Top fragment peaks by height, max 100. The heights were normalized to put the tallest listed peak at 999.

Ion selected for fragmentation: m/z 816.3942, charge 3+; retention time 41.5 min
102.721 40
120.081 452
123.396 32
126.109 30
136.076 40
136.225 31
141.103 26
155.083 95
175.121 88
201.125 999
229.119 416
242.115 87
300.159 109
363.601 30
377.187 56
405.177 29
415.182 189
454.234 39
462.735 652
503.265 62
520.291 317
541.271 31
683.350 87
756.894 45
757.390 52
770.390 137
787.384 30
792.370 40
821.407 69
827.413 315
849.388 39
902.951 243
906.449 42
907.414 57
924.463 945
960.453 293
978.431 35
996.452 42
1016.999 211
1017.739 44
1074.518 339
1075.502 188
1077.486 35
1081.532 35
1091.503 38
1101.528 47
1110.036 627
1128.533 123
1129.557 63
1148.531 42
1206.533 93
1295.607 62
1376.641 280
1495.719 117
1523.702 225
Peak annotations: y1 +R at 175.121; y4 +PFT at 520.291; y5 +Y at 683.350; y6 +S at 770.390; y7 +G at 827.413; y8 +P at 924.463; y8 2+ at 462.735; y10 +GF at 1128.533; y13 2+ +RDL at 756.894; y14 2+ +E at 821.407; y15 2+ +Y at 902.951; y16 2+ +D at 960.453; y17 2+ +L at 1016.999; y18 2+ +D at 1074.518; y19 2+ +A at 1110.036; b2 +DI at 229.119; b3 +A at 300.159; b4 +D at 415.182; b9 at 1091.503; b10 +D at 1206.533; b12 +LG at 1376.641; b13 +F at 1523.702; y4-NH3 at 503.265; y6-NH3 2+ at 377.187; y8-H2O at 906.449; y13-NH3 at 1495.719; y19-NH3 2+ at 1101.528; b19-H2O 2+ at 1077.486; a2 at 201.125; int PG at 155.083; int PGS at 242.115; int PGSY at 405.177; Imm-F at 120.081; Imm-Y at 136.076; y13 2+ isotope at 757.390
Proposed peptide: DIADLDYERDLGFPGSYPFTR
Estimated confidence: 0.99
PTMs: none; Chemical formula: C111H159N27O36; Theoretical neutral mass: 2446.1441 Da; Explained intensity: 89%; Backbone bonds with an ion: 17 of 20; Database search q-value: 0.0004; From protein: methylmalonyl-CoA mutase (SAMN02745219_00420, A0A1M6BJS7); Termini: one end was not made by the enzyme; Order not shown by the fragments: D1-I2, P18-T20

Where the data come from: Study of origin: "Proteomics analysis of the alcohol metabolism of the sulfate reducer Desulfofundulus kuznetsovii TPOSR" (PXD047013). The sample under study is from Desulfofundulus sp. TPOSR. Digestion enzyme: trypsin. These are HCD spectra acquired on Orbitrap Exploris 480.